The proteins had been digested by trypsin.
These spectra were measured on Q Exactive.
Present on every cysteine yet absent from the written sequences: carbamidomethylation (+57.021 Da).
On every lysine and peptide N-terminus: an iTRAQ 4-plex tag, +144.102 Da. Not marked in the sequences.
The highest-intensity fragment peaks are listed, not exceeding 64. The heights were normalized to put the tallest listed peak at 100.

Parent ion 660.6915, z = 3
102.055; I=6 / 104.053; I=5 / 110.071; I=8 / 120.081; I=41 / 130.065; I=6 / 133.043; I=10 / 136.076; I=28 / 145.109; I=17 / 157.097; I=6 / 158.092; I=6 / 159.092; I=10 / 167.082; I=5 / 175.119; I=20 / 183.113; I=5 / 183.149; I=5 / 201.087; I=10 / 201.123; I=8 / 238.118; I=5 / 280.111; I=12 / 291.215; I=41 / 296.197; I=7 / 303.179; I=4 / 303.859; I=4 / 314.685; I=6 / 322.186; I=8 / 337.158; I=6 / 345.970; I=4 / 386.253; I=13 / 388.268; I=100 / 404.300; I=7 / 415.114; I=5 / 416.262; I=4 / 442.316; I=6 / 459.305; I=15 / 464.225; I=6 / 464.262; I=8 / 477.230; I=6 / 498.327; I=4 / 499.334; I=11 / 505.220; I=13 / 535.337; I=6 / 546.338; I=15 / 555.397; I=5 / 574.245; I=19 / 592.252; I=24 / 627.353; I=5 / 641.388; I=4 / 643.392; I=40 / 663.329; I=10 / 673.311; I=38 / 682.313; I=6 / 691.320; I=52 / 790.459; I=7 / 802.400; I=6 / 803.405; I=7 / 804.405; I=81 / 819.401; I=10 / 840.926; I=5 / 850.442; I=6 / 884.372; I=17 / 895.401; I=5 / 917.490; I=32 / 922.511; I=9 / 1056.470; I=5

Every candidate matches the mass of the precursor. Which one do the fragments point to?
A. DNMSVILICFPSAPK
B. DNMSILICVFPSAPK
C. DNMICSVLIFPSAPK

A
b and y ions with a match: 11 for A, 8 for B and 7 for C.

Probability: 99%
What each peak is: 388.268 = y2, 804.405 = b6, 691.320 = b5, 291.215 = y1, 120.081 = imm F, 643.392 = y5, 673.311 = b5-H2O, 917.490 = b7, 592.252 = b4, 574.245 = b4-H2O, 145.109 = tag ion, 546.338 = y4, 459.305 = y3, 505.220 = b3, 133.043 = imm C(cam), 663.329 = a5, 790.459 = y6, 477.230 = a3, 104.053 = imm M